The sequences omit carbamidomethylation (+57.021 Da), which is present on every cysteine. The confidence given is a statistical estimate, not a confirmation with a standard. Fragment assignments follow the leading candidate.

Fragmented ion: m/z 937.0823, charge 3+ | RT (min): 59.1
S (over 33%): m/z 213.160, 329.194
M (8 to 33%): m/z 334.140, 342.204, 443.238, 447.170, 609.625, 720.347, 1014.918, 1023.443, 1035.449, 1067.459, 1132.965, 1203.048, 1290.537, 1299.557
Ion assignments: b2 = 213.160; y3 = 329.194; y6 = 720.347; internal EGF = 334.140; y18²⁺ = 1023.443; y23-NH3²⁺ = 1290.537; y4 = 443.238; b3 = 342.204
Shortlist:
#1 VIEGFM(ox)AQTGDVEHANMENNYNPGR (0.65)
#2 VIEGFMAQTGDVEHANM(ox)ENNYNPGR (0.25)
Positional isomers that this scan does not fully resolve.
From protein: Peptidyl-prolyl cis-trans isomerase (Pden_1917, A1B3B7)
Residues: 53-77
Organism: Paracoccus denitrificans
Observed mass: 2808.225 Da

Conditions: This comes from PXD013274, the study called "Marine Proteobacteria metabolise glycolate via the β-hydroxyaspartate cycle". Sample species: Paracoccus denitrificans PD1222. Sample details: strain: PD1222; material: cells; time: mid-exponential phase; extract: SDS lysate, tryptic peptides (SP3). The proteins had been digested by trypsin. Note that the instrument was Q Exactive.